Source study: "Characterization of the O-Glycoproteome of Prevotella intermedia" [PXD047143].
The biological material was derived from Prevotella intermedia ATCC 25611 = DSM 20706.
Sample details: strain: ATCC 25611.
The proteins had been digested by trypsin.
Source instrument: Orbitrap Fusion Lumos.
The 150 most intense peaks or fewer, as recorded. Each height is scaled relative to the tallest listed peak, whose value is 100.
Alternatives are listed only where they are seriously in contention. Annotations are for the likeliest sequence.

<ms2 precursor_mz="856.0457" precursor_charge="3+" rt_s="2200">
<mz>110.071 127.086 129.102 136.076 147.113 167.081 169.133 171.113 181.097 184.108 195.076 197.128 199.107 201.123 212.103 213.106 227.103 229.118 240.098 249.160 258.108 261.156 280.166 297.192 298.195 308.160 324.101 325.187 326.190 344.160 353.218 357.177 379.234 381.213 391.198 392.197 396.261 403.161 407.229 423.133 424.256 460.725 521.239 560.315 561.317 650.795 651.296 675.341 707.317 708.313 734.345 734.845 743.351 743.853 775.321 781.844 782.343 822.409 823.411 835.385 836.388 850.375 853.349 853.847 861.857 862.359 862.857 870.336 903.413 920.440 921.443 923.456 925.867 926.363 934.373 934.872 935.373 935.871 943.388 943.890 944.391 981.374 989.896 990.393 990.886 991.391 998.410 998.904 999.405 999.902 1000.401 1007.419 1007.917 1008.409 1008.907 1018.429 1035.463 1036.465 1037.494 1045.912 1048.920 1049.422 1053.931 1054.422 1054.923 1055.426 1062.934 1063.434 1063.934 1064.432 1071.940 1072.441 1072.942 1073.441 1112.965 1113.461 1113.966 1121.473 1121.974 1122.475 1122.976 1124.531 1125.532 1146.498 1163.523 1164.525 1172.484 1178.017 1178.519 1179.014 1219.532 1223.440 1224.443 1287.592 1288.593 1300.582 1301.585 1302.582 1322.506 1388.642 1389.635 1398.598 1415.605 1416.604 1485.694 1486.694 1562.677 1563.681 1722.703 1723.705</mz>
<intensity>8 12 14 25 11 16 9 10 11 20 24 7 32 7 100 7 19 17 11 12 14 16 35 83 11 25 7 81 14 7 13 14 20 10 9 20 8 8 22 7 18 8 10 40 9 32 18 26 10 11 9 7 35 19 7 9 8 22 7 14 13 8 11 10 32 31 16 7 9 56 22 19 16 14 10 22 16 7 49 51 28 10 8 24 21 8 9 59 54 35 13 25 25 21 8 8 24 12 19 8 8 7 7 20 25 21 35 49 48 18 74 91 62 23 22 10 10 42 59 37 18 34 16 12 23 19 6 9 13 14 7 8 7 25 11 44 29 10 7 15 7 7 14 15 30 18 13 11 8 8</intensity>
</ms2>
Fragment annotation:
| m/z | ion |
|---|---|
| 147.113 | y1 |
| 261.156 | y2 |
| 392.197 | y3 |
| 521.239 | y4 |
| 707.317 | y5 |
| 920.440 | y7 |
| 460.725 | y7++ |
| 1035.463 | y8 |
| 1163.523 | y9 |
| 1300.582 | y10 |
| 650.795 | y10++ |
| 1415.605 | y11 |
| 708.313 | y11++ |
| 1562.677 | y12 |
| 781.844 | y12++ |
| 1722.703 | y13 |
| 861.857 | y13++ |
| 943.388 | y14++ |
| 1007.419 | y15++ |
| 1071.940 | y16++ |
| 1121.473 | y17++ |
| 1178.017 | y18++ |
| 212.103 | b2 |
| 325.187 | b3 |
| 424.256 | b4 |
| 129.102 | y1-H2O |
| 903.413 | y7-NH3 |
| 1146.498 | y9-NH3 |
| 853.349 | y13-NH3++ |
| 934.872 | y14-NH3++ |
| 998.410 | y15-H2O++ |
| 998.904 | y15-NH3++ |
| 1062.934 | y16-H2O++ |
| 1112.965 | y17-NH3++ |
| 195.076 | b2-NH3 |
| 308.160 | b3-NH3 |
| 407.229 | b4-NH3 |
| 127.086 | a1 |
| 184.108 | a2 |
| 297.192 | a3 |
| 396.261 | a4 |
| 850.375 | prec-NH3+++ |
| 171.113 | int GL |
| 201.123 | int VE-CO |
| 229.118 | int VE |
| 240.098 | int EQ-H2O |
| 258.108 | int EQ |
| 324.101 | int YC[+57.0215] |
| 357.177 | int VEQ |
| 423.133 | int C[+57.0215]FD |
| 110.071 | imm H |
| 136.076 | imm Y |
| 213.106 | b2 isotope |
| 298.195 | a3 isotope |
| 326.190 | b3 isotope |
| 651.296 | y10++ isotope |
| 782.343 | y12++ isotope |
| 853.847 | y13-NH3++ isotope |
| 862.359 | y13++ isotope |
| 862.857 | y13++ 2nd isotope |
| 921.443 | y7 isotope |
| 935.373 | y14-NH3++ isotope |
| 935.871 | y14-NH3++ 2nd isotope |
| 943.890 | y14++ isotope |
| 944.391 | y14++ 2nd isotope |
| 999.405 | y15-NH3++ isotope |
| 999.902 | y15-NH3++ 2nd isotope |
| 1000.401 | y15-NH3++ 3rd isotope |
| 1007.917 | y15++ isotope |
| 1036.465 | y8 isotope |
| 1063.434 | y16-H2O++ isotope |
| 1063.934 | y16-H2O++ 2nd isotope |
| 1064.432 | y16-H2O++ 3rd isotope |
| 1072.441 | y16++ isotope |
| 1072.942 | y16++ 2nd isotope |
| 1073.441 | y16++ 3rd isotope |
| 1113.461 | y17-NH3++ isotope |
| 1113.966 | y17-NH3++ 2nd isotope |
| 1121.974 | y17++ isotope |
| 1122.475 | y17++ 2nd isotope |
| 1122.976 | y17++ 3rd isotope |
| 1164.525 | y9 isotope |
| 1178.519 | y18++ isotope |
| 1179.014 | y18++ 2nd isotope |
| 1301.585 | y10 isotope |
| 1302.582 | y10 2nd isotope |
| 1416.604 | y11 isotope |
| 1563.681 | y12 isotope |
| 1723.705 | y13 isotope |
Best match: [+26.0157]-QGLVEQYC[+57.0215]FDHQDGRWEMNK
Confidence: 65%